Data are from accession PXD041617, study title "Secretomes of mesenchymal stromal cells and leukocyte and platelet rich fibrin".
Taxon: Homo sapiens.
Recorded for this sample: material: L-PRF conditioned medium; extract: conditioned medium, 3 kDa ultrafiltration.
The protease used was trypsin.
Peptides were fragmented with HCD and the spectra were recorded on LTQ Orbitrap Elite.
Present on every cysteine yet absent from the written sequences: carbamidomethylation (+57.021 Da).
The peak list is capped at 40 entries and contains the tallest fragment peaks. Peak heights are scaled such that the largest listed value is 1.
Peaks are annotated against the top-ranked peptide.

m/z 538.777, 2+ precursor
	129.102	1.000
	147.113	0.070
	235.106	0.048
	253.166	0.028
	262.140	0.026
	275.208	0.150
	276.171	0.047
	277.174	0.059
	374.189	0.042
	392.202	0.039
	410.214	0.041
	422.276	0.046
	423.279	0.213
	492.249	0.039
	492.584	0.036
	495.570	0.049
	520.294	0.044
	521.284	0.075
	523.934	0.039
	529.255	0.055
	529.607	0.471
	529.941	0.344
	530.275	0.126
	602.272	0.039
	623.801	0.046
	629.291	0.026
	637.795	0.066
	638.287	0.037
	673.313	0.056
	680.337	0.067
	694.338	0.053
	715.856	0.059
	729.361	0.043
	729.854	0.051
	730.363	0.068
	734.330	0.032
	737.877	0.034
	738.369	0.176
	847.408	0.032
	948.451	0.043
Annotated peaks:
  147.113 y1 +K
  262.140 y2 +D
  847.408 y7
  948.451 y8 +T
  129.102 y1-H2O
  602.272 y5-NH3
Likeliest peptide: KTIDDLEDK
Conf.: 0.90
Modified residues: none; Elemental formula: C45H77N11O19; Share of listed intensity explained: 30%; Organism: Homo sapiens; Precursor neutral mass: 1075.539 Da